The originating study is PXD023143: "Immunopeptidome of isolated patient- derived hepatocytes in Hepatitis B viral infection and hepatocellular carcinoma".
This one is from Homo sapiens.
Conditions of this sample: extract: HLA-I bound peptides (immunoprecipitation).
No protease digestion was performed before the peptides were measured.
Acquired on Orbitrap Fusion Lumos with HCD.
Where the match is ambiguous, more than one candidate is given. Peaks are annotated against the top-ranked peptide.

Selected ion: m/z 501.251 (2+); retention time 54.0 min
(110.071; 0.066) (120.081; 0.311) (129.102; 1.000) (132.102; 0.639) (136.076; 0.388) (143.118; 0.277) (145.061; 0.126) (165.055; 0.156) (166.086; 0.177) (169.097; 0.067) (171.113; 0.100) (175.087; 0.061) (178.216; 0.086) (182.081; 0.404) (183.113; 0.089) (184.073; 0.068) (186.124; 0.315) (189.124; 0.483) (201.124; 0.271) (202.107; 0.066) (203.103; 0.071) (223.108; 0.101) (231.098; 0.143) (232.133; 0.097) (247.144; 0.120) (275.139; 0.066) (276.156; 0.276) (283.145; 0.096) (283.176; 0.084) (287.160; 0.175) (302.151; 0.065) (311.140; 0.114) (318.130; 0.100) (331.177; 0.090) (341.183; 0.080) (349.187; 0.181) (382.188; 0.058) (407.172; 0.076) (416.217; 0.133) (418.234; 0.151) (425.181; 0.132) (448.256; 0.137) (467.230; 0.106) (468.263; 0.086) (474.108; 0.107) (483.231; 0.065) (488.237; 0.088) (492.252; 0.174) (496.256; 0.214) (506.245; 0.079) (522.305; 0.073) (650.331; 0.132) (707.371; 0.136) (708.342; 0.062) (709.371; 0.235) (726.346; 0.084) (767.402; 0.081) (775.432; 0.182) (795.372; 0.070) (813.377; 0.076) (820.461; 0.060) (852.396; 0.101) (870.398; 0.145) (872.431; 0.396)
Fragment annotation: 132.102 is y1+ +L; 189.124 is y2+ +G; 276.156 is y3+ +S; 506.245 is y5+ +TE; 186.124 is b2+ +GK; 349.187 is b3+ +Y; 496.256 is b4+ +F; 726.346 is b6+ +TE; 813.377 is b7+ +S; 870.398 is b8+ +G; 171.113 is y2-H2O+; 488.237 is y5-H2O+; 169.097 is b2-NH3+; 331.177 is b3-H2O+; 708.342 is b6-H2O+; 795.372 is b7-H2O+; 852.396 is b8-H2O+; 468.263 is a4+; 318.130 is internal TES; 120.081 is imm(F); 136.076 is imm(Y)
Suggested sequence: GKYFTESGL 99%
Modifications: none
Calculated monoisotopic mass: 1000.4866 Da
Taxon: Homo sapiens
Precursor neutral mass: 1000.487 Da
Residues the ladder does not order: G1-K2, T5-E6